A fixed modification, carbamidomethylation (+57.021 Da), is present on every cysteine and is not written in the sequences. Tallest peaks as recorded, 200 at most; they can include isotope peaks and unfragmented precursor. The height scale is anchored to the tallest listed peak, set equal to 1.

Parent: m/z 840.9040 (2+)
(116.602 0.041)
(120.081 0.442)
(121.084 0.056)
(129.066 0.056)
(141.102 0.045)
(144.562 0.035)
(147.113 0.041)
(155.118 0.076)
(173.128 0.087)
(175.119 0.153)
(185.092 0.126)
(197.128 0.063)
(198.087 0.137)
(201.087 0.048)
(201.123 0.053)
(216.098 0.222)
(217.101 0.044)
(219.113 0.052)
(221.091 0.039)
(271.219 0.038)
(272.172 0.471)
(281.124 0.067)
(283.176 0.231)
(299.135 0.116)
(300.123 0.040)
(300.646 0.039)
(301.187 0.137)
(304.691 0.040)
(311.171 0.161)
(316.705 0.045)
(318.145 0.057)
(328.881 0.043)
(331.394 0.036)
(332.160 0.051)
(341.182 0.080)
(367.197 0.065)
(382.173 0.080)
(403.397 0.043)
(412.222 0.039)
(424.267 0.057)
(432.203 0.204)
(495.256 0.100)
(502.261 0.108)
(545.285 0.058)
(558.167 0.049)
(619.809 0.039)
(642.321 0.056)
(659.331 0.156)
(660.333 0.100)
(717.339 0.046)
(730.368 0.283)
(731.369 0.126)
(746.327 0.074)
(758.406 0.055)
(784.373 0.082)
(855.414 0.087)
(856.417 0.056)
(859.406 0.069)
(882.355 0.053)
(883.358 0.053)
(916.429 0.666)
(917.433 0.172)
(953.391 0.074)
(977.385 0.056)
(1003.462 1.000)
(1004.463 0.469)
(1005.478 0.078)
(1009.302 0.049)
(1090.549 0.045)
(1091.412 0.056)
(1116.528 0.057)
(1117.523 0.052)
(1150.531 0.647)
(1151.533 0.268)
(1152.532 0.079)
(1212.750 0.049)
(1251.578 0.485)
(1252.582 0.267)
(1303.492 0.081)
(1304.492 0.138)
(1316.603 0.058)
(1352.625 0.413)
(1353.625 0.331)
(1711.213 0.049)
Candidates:
- AGSITTFSGEANLCPR [confident]
Chemical formula: C70H113N21O25S; Calculated monoisotopic mass: 1679.7937 Da; Explained intensity: 69%; Bonds covered: 14 of 15; Precursor neutral mass: 1679.793 Da; Stretches of unproven order: A1-G2
Peak assignments: immonium F at 120.081, immonium F iso1 at 121.084, b2 at 129.066, internal-SI-28 at 173.128, y1 at 175.119, b3-18 at 198.087, internal-EA at 201.087, internal-SI at 201.123, b3 at 216.098, b3 iso1 at 217.101, y2 at 272.172, b4-18 at 311.171, b5-18 at 412.222, y3 at 432.203, y4 at 545.285, y5 at 659.331, y5 iso1 at 660.333, y6 at 730.368, y6 iso1 at 731.369, y7 at 859.406, y8 at 916.429, y8 iso1 at 917.433, y9 at 1003.462, y9 iso1 at 1004.463, y10 at 1150.531, y10 iso1 at 1151.533, y10 iso2 at 1152.532, y11 at 1251.578, y11 iso1 at 1252.582, y12 at 1352.625, y12 iso1 at 1353.625

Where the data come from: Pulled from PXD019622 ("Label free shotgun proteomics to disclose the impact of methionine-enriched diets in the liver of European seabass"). Sample organism: Dicentrarchus labrax. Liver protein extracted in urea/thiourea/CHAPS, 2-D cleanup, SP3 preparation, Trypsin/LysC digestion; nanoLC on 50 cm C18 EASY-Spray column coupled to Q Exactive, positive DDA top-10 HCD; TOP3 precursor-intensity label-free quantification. enzyme=trypsin. Acquired on Q Exactive.